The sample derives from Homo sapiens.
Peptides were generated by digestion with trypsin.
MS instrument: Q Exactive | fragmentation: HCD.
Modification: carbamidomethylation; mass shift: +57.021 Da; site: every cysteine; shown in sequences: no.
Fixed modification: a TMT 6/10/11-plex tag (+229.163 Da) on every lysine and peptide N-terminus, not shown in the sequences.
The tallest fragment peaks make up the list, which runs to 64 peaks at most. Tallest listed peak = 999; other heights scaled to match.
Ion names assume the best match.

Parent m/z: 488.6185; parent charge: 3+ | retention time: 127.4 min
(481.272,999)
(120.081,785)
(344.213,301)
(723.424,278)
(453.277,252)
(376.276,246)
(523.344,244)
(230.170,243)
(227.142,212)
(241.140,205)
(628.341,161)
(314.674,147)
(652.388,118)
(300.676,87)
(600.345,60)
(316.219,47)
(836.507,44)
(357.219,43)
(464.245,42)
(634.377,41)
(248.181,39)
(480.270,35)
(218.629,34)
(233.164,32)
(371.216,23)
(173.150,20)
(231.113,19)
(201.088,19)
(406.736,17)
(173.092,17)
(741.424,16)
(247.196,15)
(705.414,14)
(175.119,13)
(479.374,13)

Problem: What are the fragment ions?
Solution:
ion	m/z
y1	376.276
y2	523.344
y3	652.388
y4	723.424
y5	836.507
b1	344.213
b2	481.272
b2^2	241.140
b3	628.341
b3^2	314.674
b4	741.424
b4^2	371.216
b5^2	406.736
y3-18	634.377
y4-18	705.414
b2-17	464.245
a1	316.219
a2	453.277
a3	600.345
internal AE-28	173.092
internal AE	201.088
immonium F	120.081
cleaved tag	230.170

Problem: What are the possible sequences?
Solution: NHFIAEFK
Probability correct: 99%

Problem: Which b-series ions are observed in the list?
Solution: b1, b2, b3, b4 and b5.